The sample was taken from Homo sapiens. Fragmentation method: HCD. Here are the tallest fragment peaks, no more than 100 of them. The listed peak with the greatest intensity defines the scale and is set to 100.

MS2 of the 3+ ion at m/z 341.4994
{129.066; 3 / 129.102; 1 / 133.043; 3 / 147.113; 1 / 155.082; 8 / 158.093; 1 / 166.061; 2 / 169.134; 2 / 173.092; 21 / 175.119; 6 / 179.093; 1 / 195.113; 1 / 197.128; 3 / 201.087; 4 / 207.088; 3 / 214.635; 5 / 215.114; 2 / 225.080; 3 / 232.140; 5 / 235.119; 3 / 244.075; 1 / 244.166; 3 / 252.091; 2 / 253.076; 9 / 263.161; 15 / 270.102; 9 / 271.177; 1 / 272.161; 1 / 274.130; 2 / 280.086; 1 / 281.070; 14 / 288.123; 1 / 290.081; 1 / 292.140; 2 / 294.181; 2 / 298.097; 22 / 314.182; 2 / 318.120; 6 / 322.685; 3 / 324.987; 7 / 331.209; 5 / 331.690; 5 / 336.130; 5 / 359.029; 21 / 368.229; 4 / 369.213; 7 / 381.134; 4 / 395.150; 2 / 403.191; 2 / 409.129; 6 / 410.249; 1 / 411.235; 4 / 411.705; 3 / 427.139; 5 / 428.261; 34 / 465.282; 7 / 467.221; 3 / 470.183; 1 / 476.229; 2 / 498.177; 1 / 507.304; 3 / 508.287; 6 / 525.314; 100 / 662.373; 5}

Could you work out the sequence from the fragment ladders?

The precursor ion (m/z 341.4994, charge 3+) has a neutral mass of 1021.476 Da.

Stepping through the y ions from the C-terminus, beginning from water plus a proton (19.018):
y1 175.119: +156.101 = R
y2 232.140: +57.021 = G
y3 331.209: +99.069 = V
y4 428.261: +97.052 = P
y5 525.314: +97.053 = P
y6 662.373: +137.059 = H
How far from the last y ion to MH+? 360.11 = residues left unassigned

b ladder (N-terminus first), start = proton (1.007):
b2 201.087: +200.080 = possibly A + E
b4 498.177: +297.090 = possibly C(+57.02) + H

The complement of y 662.373 lies 160.03 from b 201.087: C(+57.02)

That gives <gap 200.080>C[+57.0215]HPPVGR; these steps do not settle the rest.

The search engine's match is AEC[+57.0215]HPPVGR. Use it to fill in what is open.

200.080 = AE (calculated 200.080)
Peptide mass: 1021.476 Da (calculated).

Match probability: 99%
Explained peaks: immonium C(cam) = 133.043; y_1-NH3 = 158.093; int PV-CO = 169.134; a_2 = 173.092; y_1 = 175.119; int PP = 195.113; int PV = 197.128; b_2 = 201.087; y_4 2+ = 214.635; y_2-NH3 = 215.114; y_2 = 232.140; int HP = 235.119; y_5 2+ = 263.161; int C[+57.0215]H-CO = 270.102; int EC[+57.0215] = 290.081; int PPV = 294.181; int C[+57.0215]H = 298.097; y_3-NH3 = 314.182; y_3 = 331.209; y_6 2+ = 331.690; int C[+57.0215]HP = 395.150; y_7-NH3 2+ = 403.191; int EC[+57.0215]H-H2O = 409.129; y_4-H2O = 410.249; y_4-NH3 = 411.235; y_7 2+ = 411.705; int EC[+57.0215]H = 427.139; y_4 = 428.261; y_8-H2O 2+ = 467.221; a_4 = 470.183; y_8 2+ = 476.229; b_4 = 498.177; y_5-NH3 = 508.287; y_5 = 525.314; y_6 = 662.373